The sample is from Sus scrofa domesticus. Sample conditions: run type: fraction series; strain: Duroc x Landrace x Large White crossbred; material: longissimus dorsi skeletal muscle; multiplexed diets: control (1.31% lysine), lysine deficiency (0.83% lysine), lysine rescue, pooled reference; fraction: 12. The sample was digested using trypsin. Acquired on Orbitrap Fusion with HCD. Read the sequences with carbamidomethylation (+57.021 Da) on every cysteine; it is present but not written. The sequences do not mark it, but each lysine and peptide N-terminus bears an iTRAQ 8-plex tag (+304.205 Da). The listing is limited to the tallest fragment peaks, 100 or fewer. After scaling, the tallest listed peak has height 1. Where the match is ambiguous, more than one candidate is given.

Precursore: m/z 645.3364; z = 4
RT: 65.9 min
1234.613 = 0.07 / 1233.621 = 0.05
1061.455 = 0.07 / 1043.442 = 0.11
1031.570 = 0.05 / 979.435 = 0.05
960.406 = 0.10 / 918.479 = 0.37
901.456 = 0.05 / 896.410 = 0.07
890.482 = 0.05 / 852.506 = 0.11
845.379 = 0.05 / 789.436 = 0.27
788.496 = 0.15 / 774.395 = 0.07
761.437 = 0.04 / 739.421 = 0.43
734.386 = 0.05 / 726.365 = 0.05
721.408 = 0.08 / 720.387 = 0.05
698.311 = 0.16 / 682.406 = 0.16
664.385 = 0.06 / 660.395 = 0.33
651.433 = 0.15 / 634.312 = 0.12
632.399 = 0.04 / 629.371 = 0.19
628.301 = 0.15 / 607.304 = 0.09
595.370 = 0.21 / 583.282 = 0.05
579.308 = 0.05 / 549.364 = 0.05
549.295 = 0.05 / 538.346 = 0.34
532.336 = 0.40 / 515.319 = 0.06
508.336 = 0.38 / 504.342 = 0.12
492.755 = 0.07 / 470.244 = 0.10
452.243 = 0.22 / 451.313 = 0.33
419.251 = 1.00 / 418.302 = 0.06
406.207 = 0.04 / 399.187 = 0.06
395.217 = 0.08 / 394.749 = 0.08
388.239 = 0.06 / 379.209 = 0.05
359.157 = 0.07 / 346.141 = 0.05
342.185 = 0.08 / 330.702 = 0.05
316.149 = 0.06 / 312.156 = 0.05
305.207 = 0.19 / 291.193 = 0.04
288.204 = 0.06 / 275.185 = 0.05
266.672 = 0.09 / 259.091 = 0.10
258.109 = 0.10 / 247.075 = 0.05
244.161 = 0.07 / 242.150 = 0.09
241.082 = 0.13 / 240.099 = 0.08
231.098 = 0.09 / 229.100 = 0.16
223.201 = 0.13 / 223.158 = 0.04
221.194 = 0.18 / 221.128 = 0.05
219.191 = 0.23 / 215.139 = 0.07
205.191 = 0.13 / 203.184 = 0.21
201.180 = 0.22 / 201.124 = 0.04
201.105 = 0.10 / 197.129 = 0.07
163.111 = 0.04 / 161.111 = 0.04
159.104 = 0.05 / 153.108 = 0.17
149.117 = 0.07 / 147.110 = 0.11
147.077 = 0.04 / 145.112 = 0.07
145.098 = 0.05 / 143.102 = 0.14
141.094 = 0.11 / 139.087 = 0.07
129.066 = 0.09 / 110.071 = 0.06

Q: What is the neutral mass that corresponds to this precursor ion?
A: Computed: 2577.316 Da. Method: (m/z − 1.00728) × 4.

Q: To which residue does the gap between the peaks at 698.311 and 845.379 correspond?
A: Subtraction gives 147.068, which matches the residue mass of phenylalanine (F) (147.068).

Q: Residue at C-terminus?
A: K, lysine.

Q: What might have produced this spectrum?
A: M(ox)MDFDTFLPMLQHISK
Confidence: 0.85
Alternatives: MM(ox)DFDTFLPMLQHISK (0.10)

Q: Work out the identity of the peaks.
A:
  451.313 y1
  538.346 y2
  651.433 y3
  788.496 y4
  394.749 y4^2
  515.319 y6^2
  629.371 y8^2
  452.243 b1
  583.282 b2
  698.311 b3
  845.379 b4
  960.406 b5
  1061.455 b6
  634.312 b3-64
  896.410 b5-64
  1043.442 b6-18
  110.071 Imm-H

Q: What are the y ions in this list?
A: y1, y2, y3, y4, y6 and y8.